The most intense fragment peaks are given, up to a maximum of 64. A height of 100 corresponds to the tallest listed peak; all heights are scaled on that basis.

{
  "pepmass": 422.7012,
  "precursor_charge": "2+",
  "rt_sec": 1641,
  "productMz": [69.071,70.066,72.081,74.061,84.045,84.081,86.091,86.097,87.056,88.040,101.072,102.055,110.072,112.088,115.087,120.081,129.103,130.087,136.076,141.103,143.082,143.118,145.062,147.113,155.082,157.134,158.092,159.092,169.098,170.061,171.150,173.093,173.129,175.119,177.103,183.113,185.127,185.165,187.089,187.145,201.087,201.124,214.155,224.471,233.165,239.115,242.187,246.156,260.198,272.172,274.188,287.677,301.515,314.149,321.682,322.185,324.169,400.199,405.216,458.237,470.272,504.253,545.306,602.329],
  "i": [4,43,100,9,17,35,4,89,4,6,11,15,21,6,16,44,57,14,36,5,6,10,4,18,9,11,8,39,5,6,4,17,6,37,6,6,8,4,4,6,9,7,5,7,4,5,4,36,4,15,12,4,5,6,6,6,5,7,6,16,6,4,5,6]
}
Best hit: AEWPDAR, probable
Modified residues: none; Chemical formula: C37H53N11O12; Theoretical neutral mass: 843.3875 Da; Matched intensity: 27%; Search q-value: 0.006; From protein: Imidazolonepropionase (hutI, A0ABY6I9S6); Residues: 309-315; Species: Streptomyces peucetius; Precursor neutral mass: 843.388 Da
Marked peaks: 70.07 = immonium P, 84.05 = immonium E-18, 88.04 = immonium D, 102.06 = immonium E, 112.09 = immonium R-17, 158.09 = y1-17, 159.09 = immonium W, 173.09 = a2, 175.12 = y1, 201.09 = b2, 246.16 = y2, 314.15 = y5-17^2, 458.24 = y4

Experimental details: The sample is from Streptomyces peucetius subsp. caesius. The peptides come from proteins digested with trypsin. Which instrument and fragmentation? Q Exactive HF and HCD.